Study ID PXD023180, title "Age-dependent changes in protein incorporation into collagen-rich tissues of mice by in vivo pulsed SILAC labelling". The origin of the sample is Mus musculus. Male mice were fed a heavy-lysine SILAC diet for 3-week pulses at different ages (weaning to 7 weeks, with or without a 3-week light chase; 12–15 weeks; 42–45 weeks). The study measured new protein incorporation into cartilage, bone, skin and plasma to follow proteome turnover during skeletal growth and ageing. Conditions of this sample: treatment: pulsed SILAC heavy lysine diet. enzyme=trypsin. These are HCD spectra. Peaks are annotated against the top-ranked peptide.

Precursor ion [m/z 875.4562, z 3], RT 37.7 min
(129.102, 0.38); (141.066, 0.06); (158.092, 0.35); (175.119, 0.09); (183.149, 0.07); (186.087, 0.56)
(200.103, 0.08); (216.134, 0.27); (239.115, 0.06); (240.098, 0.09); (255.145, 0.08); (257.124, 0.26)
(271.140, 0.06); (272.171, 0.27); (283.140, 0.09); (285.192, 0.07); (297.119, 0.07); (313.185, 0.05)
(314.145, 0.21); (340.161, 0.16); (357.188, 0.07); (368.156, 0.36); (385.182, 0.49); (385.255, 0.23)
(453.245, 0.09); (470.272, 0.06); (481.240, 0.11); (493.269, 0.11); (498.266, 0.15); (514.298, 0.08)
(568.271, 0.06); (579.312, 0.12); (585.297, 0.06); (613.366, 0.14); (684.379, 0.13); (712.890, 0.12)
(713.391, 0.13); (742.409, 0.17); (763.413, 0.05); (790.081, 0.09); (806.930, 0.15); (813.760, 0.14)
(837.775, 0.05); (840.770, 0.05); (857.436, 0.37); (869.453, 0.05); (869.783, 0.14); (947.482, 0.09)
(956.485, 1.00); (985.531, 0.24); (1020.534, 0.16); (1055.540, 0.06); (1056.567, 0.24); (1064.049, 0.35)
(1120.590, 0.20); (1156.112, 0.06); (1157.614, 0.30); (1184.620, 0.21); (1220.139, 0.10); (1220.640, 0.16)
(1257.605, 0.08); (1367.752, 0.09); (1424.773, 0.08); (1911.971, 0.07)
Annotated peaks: 158.092 -> a2 | 175.119 -> y1 | 186.087 -> b2 | 200.103 -> int AAG | 216.134 -> int SK | 239.115 -> b3-H2O | 240.098 -> b3-NH3 | 255.145 -> y2-NH3 | 257.124 -> b3 | 271.140 -> int AAGA | 272.171 -> y2 | 297.119 -> b4-NH3 | 313.185 -> int SKP | 314.145 -> b4 | 357.188 -> a5 | 368.156 -> b5-NH3 | 385.182 -> b5 | 385.255 -> y3 | 470.272 -> a6 | 481.240 -> b6-NH3 | 493.269 -> y8²⁺ | 498.266 -> b6 | 514.298 -> y4 | 568.271 -> b7-NH3 | 579.312 -> y10²⁺ | 585.297 -> b7 | 613.366 -> y5 | 684.379 -> y12²⁺ | 712.890 -> y13²⁺ | 713.391 -> b8 | 742.409 -> y6 | 763.413 -> y14²⁺ | 790.081 -> y23³⁺ | 806.930 -> y15²⁺ | 813.760 -> y24³⁺ | 857.436 -> y7 | 869.453 -> parent-H2O³⁺ | 869.783 -> parent-NH3³⁺ | 947.482 -> y18-H2O²⁺ | 956.485 -> y18²⁺ | 985.531 -> y8 | 1020.534 -> y19²⁺ | 1055.540 -> y20-NH3²⁺ | 1056.567 -> y9 | 1064.049 -> y20²⁺ | 1120.590 -> y21²⁺ | 1156.112 -> y22²⁺ | 1157.614 -> y10 | 1184.620 -> y23²⁺ | 1220.139 -> y24²⁺ | 1220.640 -> y24²⁺ 13C | 1257.605 -> b14 | 1367.752 -> y12 | 1424.773 -> y13 | 1911.971 -> y18
Proposed sequence: NAAGAISKPSDSTGPITAKDEVELPR, 0.99
Theoretical neutral mass: 2623.3453 Da
Precursor error: +0.6 ppm
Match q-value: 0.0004
Protein match: Titin (Ttn, A2ASS6)
Neutral mass: 2623.347 Da
Stretches of unproven order: N1-A2, P9-D11, P15-I16